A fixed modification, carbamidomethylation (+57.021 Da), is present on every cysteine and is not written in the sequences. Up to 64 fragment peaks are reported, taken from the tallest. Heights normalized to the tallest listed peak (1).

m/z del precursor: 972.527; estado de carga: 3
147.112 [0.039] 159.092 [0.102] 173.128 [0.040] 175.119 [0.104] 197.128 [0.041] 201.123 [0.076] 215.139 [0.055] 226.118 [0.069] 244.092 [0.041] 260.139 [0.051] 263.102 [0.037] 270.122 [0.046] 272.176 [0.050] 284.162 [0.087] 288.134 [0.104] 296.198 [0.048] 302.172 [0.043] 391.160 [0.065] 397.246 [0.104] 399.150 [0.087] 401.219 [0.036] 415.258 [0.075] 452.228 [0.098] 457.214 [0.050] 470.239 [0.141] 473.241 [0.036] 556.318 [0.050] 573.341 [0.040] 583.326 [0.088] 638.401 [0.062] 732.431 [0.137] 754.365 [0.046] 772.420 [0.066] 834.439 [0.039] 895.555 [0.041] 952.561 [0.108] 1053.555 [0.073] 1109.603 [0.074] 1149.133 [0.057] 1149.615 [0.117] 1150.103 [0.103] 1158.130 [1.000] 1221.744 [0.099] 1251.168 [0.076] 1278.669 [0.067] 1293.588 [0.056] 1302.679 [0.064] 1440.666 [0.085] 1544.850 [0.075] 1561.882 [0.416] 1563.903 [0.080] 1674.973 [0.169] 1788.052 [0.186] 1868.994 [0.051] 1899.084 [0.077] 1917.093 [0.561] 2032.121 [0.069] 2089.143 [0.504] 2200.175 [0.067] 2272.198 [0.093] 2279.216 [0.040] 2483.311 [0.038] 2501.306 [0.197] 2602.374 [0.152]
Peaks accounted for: {"y1 +R": 175.119, "y10": 952.561, "y12 +IR": 1221.744, "y15 +PNE": 1561.882, "y16 +L": 1674.973, "y17 +L": 1788.052, "y18 +E": 1917.093, "y19 +D": 2032.121, "y20 +G": 2089.143, "y21(2+) +E": 1109.603, "y22(2+) +P": 1158.130, "y23 +W": 2501.306, "y23(2+)": 1251.168, "y24 +T": 2602.374, "b2 +LS": 201.123, "b4 +IT": 415.258, "y15-NH3": 1544.850, "y18-H2O": 1899.084, "y21-H2O": 2200.175, "y22-H2O(2+)": 1149.133, "y22-NH3(2+)": 1149.615, "b3-H2O": 296.198, "b4-H2O": 397.246, "b5-H2O": 583.326, "b23-NH3": 2483.311, "a2": 173.128, "int IT-H2O": 197.128, "int IT": 215.139, "int PAG": 226.118, "int NE": 244.092, "int TW-CO": 260.139, "int TW-H2O": 270.122, "int SIT-H2O": 284.162, "int TW": 288.134, "int SIT": 302.172, "int PEGD": 399.150, "int ITW": 401.219, "immonium W": 159.092}
Best hit: LSITWPEGDELLPNEIRPAGTPIGALR (confidence 0.99)
Modifications: none
Calculated mass: 2914.5553 Da
Matched intensity: 76%
Backbone bonds with an ion: 14 of 26
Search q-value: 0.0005
Precursor neutral mass: 2914.559 Da

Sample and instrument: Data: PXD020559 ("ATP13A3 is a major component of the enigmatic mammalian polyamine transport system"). Taxon: Cricetulus griseus. The study asks why mutant Chinese hamster ovary cells (CHO-MG) take up less polyamine and resist the polyamine synthesis inhibitor MGBG. Label-free membrane proteomics compared four biological replicates each of wild-type CHO and CHO-MG cells, alongside genome sequencing and knockdown or complementation of ATP13A3. Conditions of this sample: strain: CHO cells; material: cells; extract: membrane fraction. Proteins were digested with trypsin. The measurements were made on Q Exactive HF. Multiply charged fragments may be listed at their singly charged m/z, since the data were charge-deconvoluted.